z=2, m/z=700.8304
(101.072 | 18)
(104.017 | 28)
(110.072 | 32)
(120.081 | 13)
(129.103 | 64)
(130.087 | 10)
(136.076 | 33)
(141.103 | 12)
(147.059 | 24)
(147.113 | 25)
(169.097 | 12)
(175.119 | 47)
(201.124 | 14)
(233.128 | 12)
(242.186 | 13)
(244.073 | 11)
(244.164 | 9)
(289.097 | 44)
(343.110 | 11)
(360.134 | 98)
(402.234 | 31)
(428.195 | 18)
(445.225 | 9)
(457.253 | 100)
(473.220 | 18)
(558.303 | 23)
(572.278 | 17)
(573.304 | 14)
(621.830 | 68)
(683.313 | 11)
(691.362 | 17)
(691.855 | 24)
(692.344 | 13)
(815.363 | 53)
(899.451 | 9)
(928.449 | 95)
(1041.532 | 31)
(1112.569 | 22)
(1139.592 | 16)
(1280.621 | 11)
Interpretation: C(pam)NAIINEDPNAR (prob. 0.65)
Measured neutral mass: 1399.646 Da
Peak labels: y4 at 457.253 | b3 at 360.134 | y8 at 928.449 | y7 at 815.363 | y1 at 175.119 | b2 at 289.097 | y9 at 1041.532 | a1 at 147.059 | y10 at 1112.569 | b4 at 473.220 | y5 at 572.278 | b6-NH3 at 683.313 | b3-NH3 at 343.110 | a4 at 445.225

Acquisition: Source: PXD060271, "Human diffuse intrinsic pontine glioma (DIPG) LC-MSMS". Sample organism: Homo sapiens. Sample conditions: material: cells; extract: anti-Flag immunoprecipitation. The protease here was trypsin. MS2 spectra: HCD, acquired on Q Exactive HF.